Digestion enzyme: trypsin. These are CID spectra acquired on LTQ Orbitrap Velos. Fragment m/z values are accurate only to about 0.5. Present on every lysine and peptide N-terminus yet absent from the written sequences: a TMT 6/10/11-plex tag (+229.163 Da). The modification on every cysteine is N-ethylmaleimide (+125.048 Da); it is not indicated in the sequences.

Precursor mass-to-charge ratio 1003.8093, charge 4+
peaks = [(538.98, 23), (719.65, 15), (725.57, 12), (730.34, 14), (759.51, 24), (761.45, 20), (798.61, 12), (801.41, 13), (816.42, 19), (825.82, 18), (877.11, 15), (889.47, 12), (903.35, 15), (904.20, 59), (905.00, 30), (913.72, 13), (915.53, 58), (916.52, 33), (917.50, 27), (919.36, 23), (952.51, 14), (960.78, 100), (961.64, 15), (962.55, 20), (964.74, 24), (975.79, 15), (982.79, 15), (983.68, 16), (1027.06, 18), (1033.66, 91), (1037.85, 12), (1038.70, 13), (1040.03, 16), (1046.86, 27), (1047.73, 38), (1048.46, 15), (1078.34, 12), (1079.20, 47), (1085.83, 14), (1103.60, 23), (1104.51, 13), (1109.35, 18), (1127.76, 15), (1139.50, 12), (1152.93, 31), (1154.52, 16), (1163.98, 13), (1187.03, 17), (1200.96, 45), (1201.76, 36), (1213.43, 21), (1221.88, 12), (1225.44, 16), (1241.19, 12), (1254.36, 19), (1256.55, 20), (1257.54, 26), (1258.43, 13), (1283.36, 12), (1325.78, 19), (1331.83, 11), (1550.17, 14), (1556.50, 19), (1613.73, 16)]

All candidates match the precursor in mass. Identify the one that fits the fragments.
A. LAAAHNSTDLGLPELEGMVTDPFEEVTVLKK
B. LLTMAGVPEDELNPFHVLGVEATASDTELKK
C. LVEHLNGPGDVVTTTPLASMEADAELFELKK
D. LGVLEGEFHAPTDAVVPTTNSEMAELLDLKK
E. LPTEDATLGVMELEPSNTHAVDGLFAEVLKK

B = LLTMAGVPEDELNPFHVLGVEATASDTELKK.

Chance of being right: 0.99
Annotated peaks:
mz,ion
538.98,y5++
719.65,y16+++
759.51,b5
761.45,y10++
816.42,b6
904.20,y13++
915.53,b7
916.52,b7 M+1
960.78,y14++
975.79,y4
1033.66,y24+++
1103.60,b18++
1200.96,y18++
1256.55,b10